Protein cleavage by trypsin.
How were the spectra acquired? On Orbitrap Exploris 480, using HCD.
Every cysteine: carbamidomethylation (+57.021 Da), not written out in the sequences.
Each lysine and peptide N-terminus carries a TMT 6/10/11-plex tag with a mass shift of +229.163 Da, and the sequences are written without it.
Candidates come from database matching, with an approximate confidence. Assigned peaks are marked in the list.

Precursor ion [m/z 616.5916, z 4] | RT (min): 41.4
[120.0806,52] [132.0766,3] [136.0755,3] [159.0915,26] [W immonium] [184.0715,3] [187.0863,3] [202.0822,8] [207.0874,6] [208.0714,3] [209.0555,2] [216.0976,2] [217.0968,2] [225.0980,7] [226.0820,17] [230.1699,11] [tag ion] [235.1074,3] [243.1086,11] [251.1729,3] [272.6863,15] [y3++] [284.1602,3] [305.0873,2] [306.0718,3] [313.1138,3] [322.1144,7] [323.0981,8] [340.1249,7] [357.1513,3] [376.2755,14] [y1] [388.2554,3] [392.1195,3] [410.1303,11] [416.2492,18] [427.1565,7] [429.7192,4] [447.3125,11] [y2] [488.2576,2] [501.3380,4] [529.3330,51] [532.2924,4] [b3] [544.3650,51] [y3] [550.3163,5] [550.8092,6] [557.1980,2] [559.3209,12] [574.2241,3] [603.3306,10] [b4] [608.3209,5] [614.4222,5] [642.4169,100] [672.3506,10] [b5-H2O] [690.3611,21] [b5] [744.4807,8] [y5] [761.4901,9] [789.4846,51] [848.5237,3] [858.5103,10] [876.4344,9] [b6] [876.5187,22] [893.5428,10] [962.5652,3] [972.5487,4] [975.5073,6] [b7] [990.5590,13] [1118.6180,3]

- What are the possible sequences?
    TSNASWVSTLENTVTVPAK: near certain

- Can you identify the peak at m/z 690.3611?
  m/z 690.3611 is b5: the first 5 residues (TSNAS), charge 1+.

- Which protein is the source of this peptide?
  DUF916 domain-containing protein (EU348_00705, A0A411DTW3, Chryseobacterium indologenes), residues 57 to 75 (other genes whose proteins hold it: 1).

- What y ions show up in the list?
  y1, y2, y3 and y5.